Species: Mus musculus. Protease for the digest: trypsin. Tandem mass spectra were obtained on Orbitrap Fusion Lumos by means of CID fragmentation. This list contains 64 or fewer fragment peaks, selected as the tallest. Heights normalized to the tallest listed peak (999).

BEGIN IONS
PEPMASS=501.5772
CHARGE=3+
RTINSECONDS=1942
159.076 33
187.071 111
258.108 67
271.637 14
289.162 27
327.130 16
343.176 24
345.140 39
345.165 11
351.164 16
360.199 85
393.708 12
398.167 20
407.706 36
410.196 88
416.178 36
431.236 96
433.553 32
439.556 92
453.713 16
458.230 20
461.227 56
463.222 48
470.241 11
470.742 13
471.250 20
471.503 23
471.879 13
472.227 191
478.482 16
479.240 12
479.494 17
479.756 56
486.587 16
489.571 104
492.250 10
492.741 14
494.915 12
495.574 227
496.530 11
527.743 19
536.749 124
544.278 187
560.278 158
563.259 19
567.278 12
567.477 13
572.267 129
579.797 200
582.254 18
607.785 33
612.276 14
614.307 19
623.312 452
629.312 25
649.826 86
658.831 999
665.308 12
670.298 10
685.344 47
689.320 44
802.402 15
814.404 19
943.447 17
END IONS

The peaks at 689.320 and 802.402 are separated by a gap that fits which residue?
The gap comes to 113.082. The residue that fits is leucine or isoleucine (L/I), residue mass 113.084.

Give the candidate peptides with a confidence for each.
GEASAERLEEAANR 99%

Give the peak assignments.
  159.076 a2
  187.071 b2
  258.108 b3
  271.637 y5-18^2
  289.162 y2
  327.130 b4-18
  343.176 y3-17
  345.140 b4
  345.165 y6^2
  351.164 b7^2
  360.199 y3
  398.167 b5-18
  407.706 b8^2
  416.178 b5
  431.236 y4
  439.556 y12^3
  463.222 b9-18^2
  472.227 b9^2
  479.756 y8^2
  495.574 parent-18^3
  527.743 b10-18^2
  536.749 b10^2
  544.278 y9^2
  560.278 y5
  563.259 b11-18^2
  572.267 b11^2
  579.797 y10^2
  607.785 b12^2
  614.307 y11-18^2
  623.312 y11^2
  649.826 y12-18^2
  658.831 y12^2
  689.320 y6
  802.402 y7
  814.404 b8
  943.447 b9